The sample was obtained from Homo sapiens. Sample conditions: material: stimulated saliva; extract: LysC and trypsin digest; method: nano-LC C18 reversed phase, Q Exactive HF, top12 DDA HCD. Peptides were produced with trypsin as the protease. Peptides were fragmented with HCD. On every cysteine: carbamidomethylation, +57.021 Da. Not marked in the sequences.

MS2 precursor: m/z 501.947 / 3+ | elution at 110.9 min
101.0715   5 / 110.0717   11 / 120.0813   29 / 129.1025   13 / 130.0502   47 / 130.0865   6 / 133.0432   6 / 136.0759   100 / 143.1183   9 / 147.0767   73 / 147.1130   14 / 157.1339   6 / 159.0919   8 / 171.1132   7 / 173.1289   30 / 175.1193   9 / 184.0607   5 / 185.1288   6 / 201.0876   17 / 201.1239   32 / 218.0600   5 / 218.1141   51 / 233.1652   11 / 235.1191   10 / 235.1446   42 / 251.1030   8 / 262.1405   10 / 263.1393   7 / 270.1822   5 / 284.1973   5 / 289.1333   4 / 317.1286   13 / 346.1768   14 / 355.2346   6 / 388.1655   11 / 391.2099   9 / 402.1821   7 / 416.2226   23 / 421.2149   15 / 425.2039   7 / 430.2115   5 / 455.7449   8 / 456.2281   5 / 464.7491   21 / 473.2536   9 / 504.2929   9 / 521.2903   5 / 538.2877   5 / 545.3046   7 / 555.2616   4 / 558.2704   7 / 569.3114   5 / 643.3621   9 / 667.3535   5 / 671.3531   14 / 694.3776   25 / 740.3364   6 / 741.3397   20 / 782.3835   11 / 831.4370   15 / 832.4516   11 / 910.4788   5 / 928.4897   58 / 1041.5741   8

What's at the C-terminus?
K (lysine).

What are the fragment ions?
y1 +K	147.11
y2 +D	262.14
y3 +Y	425.20
y4 +I	538.29
y6 +GV	694.38
y7 +H	831.44
y7++	416.22
y8 +P	928.49
y8++	464.75
y9 +L	1041.57
y9++	521.29
b2 +VY	263.14
y1-H2O	129.10
y1-NH3	130.09
y8-H2O	910.48
y8-H2O++	455.74
a2	235.14
GVI internal	270.18
PHGV internal	391.21
PHGVI internal	504.29
PHGVIY internal	667.35
imm. H	110.07
imm. Y	136.08

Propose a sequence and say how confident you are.
VYSILPHGVIYDK (prob. 99%)

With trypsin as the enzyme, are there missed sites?
None present.

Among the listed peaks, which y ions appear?
y1, y2, y3, y4, y6, y7, y8 and y9.

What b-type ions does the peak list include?
b2.